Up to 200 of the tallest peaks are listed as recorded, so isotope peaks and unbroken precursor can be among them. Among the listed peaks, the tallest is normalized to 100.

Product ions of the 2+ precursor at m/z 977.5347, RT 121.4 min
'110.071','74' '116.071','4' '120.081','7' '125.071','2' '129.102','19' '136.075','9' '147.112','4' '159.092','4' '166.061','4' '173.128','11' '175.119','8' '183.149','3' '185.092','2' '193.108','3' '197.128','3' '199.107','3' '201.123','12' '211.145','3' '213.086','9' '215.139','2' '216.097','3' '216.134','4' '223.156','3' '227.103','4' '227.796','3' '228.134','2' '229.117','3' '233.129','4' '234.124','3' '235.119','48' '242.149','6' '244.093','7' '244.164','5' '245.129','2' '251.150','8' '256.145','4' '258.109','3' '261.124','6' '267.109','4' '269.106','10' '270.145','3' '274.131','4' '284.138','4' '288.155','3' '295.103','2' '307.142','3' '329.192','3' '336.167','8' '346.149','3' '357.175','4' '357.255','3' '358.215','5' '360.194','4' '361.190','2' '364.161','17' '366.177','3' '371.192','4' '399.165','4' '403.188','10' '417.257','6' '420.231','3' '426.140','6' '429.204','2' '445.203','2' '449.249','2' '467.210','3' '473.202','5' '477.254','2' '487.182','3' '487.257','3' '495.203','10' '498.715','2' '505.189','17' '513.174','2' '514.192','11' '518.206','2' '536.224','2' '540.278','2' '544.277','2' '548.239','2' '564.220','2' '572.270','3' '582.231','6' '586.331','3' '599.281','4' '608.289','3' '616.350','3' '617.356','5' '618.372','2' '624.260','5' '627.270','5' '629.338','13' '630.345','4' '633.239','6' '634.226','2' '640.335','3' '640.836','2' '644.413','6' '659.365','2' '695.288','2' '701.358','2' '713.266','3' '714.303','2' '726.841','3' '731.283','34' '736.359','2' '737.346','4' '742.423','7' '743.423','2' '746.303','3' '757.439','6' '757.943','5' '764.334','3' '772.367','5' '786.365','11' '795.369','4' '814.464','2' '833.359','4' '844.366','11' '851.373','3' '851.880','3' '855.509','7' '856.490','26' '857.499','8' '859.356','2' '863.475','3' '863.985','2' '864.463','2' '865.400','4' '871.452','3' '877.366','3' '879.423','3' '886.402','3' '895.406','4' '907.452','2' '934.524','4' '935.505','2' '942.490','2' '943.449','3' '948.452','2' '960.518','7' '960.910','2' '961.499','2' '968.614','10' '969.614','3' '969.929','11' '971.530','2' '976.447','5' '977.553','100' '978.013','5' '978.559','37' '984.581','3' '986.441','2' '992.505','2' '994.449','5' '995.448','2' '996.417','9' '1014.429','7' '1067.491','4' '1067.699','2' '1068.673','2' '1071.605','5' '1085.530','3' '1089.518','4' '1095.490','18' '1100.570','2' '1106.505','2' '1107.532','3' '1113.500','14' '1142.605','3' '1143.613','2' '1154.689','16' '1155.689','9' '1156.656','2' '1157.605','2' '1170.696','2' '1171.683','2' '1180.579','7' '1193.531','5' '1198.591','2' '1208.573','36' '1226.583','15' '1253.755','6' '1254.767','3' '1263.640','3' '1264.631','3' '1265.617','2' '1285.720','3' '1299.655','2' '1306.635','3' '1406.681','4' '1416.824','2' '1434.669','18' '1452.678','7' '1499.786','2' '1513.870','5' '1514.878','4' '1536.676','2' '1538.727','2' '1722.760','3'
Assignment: DLPDPYVSVLLLPDKNR
Confidence: very likely
Modifications: none | Chemical formula: C89H144N22O27 | Matched intensity: 11% | Cleavages seen: 10 of 16 | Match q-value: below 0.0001 | Protein match: Extended synaptotagmin-1 (Esyt1, Q3U7R1) | Taxon: Mus musculus | Neutral mass: 1953.055 Da
Peak labels:
136.075	Imm-Y
175.119	y1
201.123	a2
229.117	b2
417.257	y3
618.372	y11-H2O^2
629.338	y5
630.345	y5 isotope
742.423	y6
743.423	y6 isotope
757.439	y13^2
757.943	y13^2 isotope
855.509	y7
863.475	y15^2
863.985	y15^2 isotope
1154.689	y10
1155.689	y10 isotope
1253.755	y11
1254.767	y11 isotope
1416.824	y12
1513.870	y13
1514.878	y13 isotope
Another precursor seems to contribute: KGSELWLGVDALGLNIYEQNDRLTPK, 3+, precursor 977.18. Ions: y1 147.112, y2 244.164, b6 701.358, y8 971.530, y9 1100.570, y10 1263.640

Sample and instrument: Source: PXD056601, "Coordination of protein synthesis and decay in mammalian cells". Sample organism: Mus musculus. Protease: trypsin. The instrument in this experiment was Orbitrap Exploris 480; ions were fragmented by HCD.